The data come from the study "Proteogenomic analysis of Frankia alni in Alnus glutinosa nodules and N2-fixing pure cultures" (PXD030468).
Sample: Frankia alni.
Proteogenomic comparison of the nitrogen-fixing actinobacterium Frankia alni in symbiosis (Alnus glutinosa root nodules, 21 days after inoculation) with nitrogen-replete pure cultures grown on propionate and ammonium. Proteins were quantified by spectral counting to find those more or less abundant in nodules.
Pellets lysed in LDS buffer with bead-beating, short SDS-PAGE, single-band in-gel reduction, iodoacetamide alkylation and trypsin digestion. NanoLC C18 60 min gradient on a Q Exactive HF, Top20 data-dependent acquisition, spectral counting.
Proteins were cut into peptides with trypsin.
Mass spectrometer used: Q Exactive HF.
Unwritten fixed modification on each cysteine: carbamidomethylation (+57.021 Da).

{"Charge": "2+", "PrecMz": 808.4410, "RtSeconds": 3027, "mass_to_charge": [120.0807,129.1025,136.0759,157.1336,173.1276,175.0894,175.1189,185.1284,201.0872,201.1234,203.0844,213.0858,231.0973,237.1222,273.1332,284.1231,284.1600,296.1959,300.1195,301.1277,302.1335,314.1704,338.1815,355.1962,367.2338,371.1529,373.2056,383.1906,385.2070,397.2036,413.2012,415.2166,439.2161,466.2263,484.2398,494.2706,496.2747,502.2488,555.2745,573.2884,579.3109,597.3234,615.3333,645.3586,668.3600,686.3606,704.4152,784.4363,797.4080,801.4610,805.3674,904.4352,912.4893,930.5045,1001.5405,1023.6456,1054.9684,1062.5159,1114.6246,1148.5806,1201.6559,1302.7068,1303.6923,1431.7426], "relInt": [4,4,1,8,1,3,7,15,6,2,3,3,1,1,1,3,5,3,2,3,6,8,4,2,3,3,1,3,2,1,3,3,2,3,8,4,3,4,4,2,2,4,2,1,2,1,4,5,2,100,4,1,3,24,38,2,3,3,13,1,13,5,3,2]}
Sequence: LAETSLAEPPIGVYR
Probability: 0.99
Elemental formula: C73H118N18O23
Theoretical neutral mass: 1614.8617 Da
Error: +3.5 ppm
Share of listed intensity explained: 79%
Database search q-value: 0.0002
Organism: Frankia alni
Precursor neutral mass: 1614.867 Da
Stretches of unproven order: L1-A2, P9-I11, G12-V13
Fragment annotation: 801.4610 = y7, 1001.5405 = y9, 930.5045 = y8, 185.1284 = b2, 1114.6246 = y10, 1201.6559 = y11, 314.1704 = b3, 157.1336 = a2, 484.2398 = b5-H2O, 175.1189 = y1, 201.0872 = int AE, 302.1335 = int AET, 1302.7068 = y12, 784.4363 = y7-NH3, 502.2488 = b5, 597.3234 = b6-H2O, 494.2706 = y4, 338.1815 = y2, 284.1231 = int AET-H2O, 415.2166 = b4, 367.2338 = int PIGV, 213.0858 = int ET-H2O, 912.4893 = y8-H2O, 668.3600 = b7-H2O, 615.3333 = b6, 201.1234 = int SL, 1431.7426 = y13, 797.4080 = b8-H2O, 231.0973 = int ET, 173.1276 = int SL-CO, 397.2036 = b4-H2O, 136.0759 = Y immonium, 373.2056 = int TSLA